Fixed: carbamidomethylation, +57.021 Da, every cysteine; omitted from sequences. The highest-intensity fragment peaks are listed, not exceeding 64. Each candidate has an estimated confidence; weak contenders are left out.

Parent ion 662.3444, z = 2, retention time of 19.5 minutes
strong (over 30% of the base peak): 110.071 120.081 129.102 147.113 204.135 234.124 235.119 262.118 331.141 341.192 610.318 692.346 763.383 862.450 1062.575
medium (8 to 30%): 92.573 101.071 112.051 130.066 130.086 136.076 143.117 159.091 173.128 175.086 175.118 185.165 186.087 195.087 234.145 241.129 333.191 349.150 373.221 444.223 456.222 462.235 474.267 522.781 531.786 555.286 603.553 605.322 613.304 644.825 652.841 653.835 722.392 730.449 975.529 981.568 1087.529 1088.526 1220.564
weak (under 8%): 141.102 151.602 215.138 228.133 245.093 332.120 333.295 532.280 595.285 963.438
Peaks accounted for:
234.124,a_2
262.118,b_2
862.450,y_8
763.383,y_7
1062.575,y_10
331.141,b_3-18
110.071,H immonium
120.081,F immonium
129.102,y_1-18
341.192,y_3
147.113,y_1
204.135,y_2
692.346,y_6
444.223,b_4-18
349.150,b_3
975.529,y_9
531.786,y_10(2+)
130.086,y_1-17
522.781,y_10-18(2+)
555.286,y_5
653.835,parent-17(2+)
195.087,int(HG)
462.235,b_4
605.322,y_11(2+)
456.222,y_4
245.093,b_2-17
332.120,b_3-17
Possible identities:
#1 NFSIVAHVDHGK [high]
Modifications: none | Molecular formula: C59H90N18O17 | Intensity explained: 68% | Order not fixed by the main ion series: none

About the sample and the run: The sample was taken from Homo sapiens. Recorded for this sample: run type: fraction series; strain: Hep3B; material: cells; health: hepatocellular carcinoma; method: Q Exactive, data-dependent LC-MS/MS; fraction: fraction 6. Acquired with HCD fragmentation.